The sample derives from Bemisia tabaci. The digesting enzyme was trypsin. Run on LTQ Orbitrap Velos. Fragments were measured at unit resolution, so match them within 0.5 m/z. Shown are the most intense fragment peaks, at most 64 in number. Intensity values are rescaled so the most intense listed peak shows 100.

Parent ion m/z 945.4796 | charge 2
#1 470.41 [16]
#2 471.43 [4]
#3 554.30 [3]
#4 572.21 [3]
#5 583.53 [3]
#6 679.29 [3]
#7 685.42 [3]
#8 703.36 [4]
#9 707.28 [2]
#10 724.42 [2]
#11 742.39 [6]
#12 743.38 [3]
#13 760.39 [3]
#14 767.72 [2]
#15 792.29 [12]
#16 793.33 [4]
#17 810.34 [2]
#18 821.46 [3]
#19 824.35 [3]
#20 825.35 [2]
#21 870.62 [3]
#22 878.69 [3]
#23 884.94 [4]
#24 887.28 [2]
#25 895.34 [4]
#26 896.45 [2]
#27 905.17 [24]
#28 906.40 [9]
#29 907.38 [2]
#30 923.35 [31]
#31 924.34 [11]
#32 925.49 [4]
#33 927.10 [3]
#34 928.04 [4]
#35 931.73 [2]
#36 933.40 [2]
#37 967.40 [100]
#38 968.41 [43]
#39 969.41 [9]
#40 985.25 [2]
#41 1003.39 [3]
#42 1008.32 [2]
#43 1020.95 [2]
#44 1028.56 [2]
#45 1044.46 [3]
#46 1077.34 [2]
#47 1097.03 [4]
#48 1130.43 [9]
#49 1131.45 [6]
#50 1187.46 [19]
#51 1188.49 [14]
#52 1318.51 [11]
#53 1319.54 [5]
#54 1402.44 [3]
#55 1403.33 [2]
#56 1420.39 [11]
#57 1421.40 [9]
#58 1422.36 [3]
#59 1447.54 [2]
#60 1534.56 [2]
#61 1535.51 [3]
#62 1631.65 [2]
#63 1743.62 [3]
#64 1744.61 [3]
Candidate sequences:
1. ELLSEMGYPGDDIPIIK, 99%
PTMs: none; Monoisotopic mass: 1888.9492 Da; Cleavages seen: 10 of 16; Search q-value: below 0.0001
Peak assignments:
470.41  y(4)
471.43  y(4) M+1
554.30  b(5)-H2O
572.21  b(5)
703.36  b(6)
742.39  b(7)-H2O
743.38  b(7)-H2O M+1
760.39  b(7)
767.72  y(14)^2
824.35  y(15)^2
895.34  a(8)
905.17  b(8)-H2O
923.35  b(8)
924.34  b(8) M+1
967.40  y(9)
968.41  y(9) M+1
1077.34  b(10)
1130.43  y(10)
1131.45  y(10) M+1
1187.46  y(11)
1188.49  y(11) M+1
1318.51  y(12)
1319.54  y(12) M+1
1402.44  b(13)-H2O
1403.33  b(13)-H2O M+1
1420.39  b(13)
1421.40  b(13) M+1
1447.54  y(13)
1534.56  y(14)
1743.62  b(16)
1744.61  b(16) M+1